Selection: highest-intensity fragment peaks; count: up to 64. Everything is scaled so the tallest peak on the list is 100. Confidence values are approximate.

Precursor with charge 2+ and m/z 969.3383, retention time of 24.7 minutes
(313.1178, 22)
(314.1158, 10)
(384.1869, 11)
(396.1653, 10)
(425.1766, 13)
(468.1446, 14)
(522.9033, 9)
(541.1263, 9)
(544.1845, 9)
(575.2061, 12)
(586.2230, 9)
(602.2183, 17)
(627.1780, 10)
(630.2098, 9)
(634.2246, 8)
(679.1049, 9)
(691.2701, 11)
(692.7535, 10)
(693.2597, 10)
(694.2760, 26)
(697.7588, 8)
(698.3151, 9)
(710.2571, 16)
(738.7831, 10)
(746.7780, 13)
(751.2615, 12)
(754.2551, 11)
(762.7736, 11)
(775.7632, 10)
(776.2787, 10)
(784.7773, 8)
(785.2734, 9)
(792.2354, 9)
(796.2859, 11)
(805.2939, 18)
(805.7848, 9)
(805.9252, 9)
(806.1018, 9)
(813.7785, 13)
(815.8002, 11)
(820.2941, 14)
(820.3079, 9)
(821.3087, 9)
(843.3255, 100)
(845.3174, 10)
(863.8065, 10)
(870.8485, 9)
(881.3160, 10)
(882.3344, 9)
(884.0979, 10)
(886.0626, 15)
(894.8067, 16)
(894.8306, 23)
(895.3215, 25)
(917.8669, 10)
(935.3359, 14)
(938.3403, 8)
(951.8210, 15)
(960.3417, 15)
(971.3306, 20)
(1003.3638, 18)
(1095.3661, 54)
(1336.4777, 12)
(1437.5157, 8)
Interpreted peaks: [(313.12, "y2"), (602.22, "y5"), (843.33, "y8"), (1003.36, "y9"), (691.27, "b6"), (820.31, "b7"), (935.34, "b8"), (1095.37, "b9"), (1336.48, "b12"), (1437.52, "b13"), (784.78, "b14^2"), (894.83, "b16^2"), (384.19, "b4-18"), (710.26, "b13-18^2"), (775.76, "b14-18^2"), (776.28, "b14-17^2"), (960.34, "prec-18^2"), (785.27, "b14^2 M+1"), (821.31, "b7 M+1")]
Possible peptides: {"GKDTC(+57.02)EEDC(+57.02)PGSTMGYM": 0.99}
Modified residues: carbamidomethylation on C5 and carbamidomethylation on C9
Elemental formula: C75H116N20O32S4
Theoretical neutral mass: 1936.6947 Da
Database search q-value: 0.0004
Measured neutral mass: 1936.662 Da
Termini: one end was not made by the enzyme
Residues whose order the peaks leave open: G1-E6, P10-S12

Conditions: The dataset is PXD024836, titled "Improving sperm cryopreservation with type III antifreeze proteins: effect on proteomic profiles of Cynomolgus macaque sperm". Conditions of this sample: organism: Macaca fascicularis; material: sperm. Proteins were cut into peptides with trypsin. Instrument: timsTOF Pro.